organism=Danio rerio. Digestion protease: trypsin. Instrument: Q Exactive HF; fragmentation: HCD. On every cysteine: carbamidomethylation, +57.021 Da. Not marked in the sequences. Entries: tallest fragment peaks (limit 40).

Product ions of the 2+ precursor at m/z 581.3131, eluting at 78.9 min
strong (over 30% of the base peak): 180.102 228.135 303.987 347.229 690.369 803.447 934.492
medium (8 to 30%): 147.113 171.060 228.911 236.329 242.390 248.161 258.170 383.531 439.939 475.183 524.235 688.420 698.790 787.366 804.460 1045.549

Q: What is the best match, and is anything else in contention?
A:
#1 GGIMDDLIVTK | almost certain

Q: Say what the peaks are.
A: y1 = 147.113, y2 = 248.161, y3 = 347.229, y6 = 688.420, y7 = 803.447, y8 = 934.492, b3 = 228.135, IMDD internal = 475.183

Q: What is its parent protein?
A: Aminomethyltransferase (amt, Q5XJA4), residues 131 to 141.